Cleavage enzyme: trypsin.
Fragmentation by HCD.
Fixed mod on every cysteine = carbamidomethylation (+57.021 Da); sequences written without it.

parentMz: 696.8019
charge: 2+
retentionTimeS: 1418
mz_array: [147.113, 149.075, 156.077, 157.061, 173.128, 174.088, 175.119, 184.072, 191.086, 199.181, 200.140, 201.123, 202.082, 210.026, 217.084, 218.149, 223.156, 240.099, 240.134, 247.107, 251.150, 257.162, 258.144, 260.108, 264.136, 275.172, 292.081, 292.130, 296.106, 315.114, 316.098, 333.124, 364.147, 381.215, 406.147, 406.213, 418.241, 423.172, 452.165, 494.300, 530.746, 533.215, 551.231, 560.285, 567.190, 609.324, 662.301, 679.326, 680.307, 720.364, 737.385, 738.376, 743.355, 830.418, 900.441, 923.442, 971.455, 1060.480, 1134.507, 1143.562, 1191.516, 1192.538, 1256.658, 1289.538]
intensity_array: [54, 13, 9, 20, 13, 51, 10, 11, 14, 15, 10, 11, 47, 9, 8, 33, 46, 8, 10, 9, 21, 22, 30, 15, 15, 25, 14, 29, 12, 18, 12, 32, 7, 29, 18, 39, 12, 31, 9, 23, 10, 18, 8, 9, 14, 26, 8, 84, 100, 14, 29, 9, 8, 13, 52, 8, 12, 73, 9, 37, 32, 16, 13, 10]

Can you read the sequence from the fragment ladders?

The precursor at m/z 696.8019, charge 2+, has a neutral mass of 1391.589 Da.

Starting from water plus a proton (19.018), the y series reads from the C-terminus:
y1 147.113: +128.095 = K
y2 218.149: +71.036 = A
y3 381.215: +163.066 = Y
y4 494.300: +113.085 = L/I
y5 609.324: +115.024 = D
y6 737.385: +128.061 = Q
y7 900.441: +163.056 = Y
y8 1060.480: +160.039 = C(+57.02)
y9 1191.516: +131.036 = M
Delta mass, final y ion to intact peptide (MH+): 201.08 = maybe N + S; order not shown

b ladder, read from the N-terminal end, beginning with a proton (1.007):
b2 202.082: +201.075 = maybe N + S; order not shown
b3 333.124: +131.042 = M

Combined: <201.075>MCYQDLYAK. These steps give only the mass of each gap. Leu and Ile weigh the same, so both are written L.

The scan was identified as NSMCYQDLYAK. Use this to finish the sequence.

201.075 = NS (calculated 201.075)
Total: 1391.585 Da calculated, 1391.589 Da from the precursor.

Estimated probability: 99%
Peak assignments: y1 +K (147.113), y2 +A (218.149), y3 +Y (381.215), y4 +L (494.300), y5 +D (609.324), y6 +Q (737.385), y7 +Y (900.441), y8 +C (1060.480), y8++ (530.746), y9 +M (1191.516), b2 +NS (202.082), b3 +M (333.124), y2-H2O (200.140), y2-NH3 (201.123), y6-NH3 (720.364), b2-H2O (184.072), b3-H2O (315.114), b3-NH3 (316.098), a2 (174.088), int. CYQD (567.190)